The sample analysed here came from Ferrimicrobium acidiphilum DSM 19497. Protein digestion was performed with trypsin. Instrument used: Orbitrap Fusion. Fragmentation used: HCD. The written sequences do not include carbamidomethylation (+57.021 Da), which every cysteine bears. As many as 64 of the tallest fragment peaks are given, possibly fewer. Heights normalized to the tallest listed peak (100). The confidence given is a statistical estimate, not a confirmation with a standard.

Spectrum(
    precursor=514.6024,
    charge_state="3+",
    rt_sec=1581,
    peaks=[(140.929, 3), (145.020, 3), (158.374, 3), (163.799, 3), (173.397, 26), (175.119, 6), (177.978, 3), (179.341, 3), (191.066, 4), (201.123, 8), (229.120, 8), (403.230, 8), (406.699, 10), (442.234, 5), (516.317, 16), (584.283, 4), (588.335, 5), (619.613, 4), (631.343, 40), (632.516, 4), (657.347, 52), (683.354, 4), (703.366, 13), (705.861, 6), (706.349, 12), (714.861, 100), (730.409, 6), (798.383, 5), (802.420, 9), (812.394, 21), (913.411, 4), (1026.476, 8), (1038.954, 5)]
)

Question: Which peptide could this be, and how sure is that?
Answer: IDSRPNEVDIVER
How sure: 0.99
Could also be: -

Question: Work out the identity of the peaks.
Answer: 175.119: y1; 403.230: y3; 516.317: y4; 631.343: y5; 730.409: y6; 657.347: y11 2+; 714.861: y12 2+; 229.120: b2; 683.354: b6; 812.394: b7; 406.699: b7 2+; 1026.476: b9; 705.861: y12-H2O 2+; 706.349: y12-NH3 2+; 201.123: a2

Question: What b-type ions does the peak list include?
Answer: b2, b6, b7 and b9.

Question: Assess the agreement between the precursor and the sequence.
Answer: Using the theoretical m/z of 514.6021, one obtains an error of +0.5 ppm.

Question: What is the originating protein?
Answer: Chaperone protein ClpB (clpB, A0A0D8FVV8), residues 393 to 405.